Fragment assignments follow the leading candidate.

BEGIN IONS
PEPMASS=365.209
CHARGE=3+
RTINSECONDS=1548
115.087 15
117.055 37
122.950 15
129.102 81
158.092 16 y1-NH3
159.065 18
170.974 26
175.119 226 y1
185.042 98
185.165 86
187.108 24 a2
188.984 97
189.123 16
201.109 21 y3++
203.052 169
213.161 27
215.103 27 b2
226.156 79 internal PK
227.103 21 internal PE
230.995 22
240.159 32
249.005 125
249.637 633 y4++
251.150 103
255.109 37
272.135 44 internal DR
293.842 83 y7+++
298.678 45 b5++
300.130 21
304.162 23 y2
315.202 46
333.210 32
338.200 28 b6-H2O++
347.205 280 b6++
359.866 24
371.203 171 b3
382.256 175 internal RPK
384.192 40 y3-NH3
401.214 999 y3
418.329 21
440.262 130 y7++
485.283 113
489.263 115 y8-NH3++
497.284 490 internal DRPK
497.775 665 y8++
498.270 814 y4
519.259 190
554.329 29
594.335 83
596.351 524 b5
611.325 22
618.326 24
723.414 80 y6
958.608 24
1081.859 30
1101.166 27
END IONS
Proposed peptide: VDRPKPPER
Reliability: 0.99
Alternatives: none found
Mods: none; Calculated monoisotopic mass: 1092.6040 Da; Matched intensity: 77%; Bonds covered: 7 of 8; Protein match: Natural cytotoxicity triggering receptor 1 (NCR1, O76036); Protein's organism: Homo sapiens; Observed mass: 1092.605 Da; Order not shown by the fragments: P4-K5

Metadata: Material from Homo sapiens was analysed. Fragmentation by HCD.